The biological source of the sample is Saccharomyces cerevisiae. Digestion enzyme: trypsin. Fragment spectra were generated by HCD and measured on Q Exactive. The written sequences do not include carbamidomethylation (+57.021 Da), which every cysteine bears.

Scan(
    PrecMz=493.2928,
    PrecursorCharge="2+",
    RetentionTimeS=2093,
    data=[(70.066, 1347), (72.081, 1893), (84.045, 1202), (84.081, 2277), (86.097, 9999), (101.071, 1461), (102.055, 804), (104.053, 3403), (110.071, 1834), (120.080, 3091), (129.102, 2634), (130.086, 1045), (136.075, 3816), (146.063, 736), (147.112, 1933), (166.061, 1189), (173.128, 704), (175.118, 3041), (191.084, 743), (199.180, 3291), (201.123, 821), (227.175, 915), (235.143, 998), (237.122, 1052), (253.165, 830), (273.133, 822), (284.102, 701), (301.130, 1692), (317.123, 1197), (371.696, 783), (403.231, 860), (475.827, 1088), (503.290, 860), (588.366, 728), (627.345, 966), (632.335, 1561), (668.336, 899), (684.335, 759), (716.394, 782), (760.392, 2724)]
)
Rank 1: IREVEIAR (confidence 90%)
Modified residues: none
Precursor mass error: -0.6 ppm
Bonds covered: 3 of 7
Observed mass: 984.571 Da
Fragment assignments:
72.08: Imm-V
84.05: Imm-E-H2O
86.10: Imm-L/I
102.06: Imm-E
175.12: y1
253.17: b2-NH3
627.35: b5
716.39: y6